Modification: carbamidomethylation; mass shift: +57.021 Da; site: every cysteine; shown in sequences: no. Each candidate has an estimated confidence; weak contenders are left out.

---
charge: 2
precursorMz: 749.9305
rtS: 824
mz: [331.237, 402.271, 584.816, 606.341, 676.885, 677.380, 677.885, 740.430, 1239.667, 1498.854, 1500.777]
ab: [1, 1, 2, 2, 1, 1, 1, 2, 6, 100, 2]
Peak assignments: y3 331.237; y4 402.271; b11 2+ 584.816; b13 2+ 676.885; y13-NH3 2+ 677.380; y13-NH3 2+ 13C 677.885; b7 740.430; b12 1239.667; prec 1498.854
Peptide: KVGALRDEVEAAIK - probable
Modified residues: none | Theoretical neutral mass: 1497.8515 Da | Cleavages seen: 5 of 13 | Protein: Polyribonucleotide nucleotidyltransferase (pnp, B2UNA9) | Organism: Akkermansia muciniphila | Order taken from the database: K1-D7, E8-E10

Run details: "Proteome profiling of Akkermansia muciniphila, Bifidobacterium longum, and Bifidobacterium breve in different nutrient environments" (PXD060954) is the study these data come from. Taxon: Akkermansia muciniphila ATCC BAA-835. Sample details: strain: ATCC BAA-835; treatment: monoculture; medium: BHI base medium; material: cell pellet; time: 24 h. The proteins were cleaved with trypsin. For these measurements the instrument was timsTOF Pro.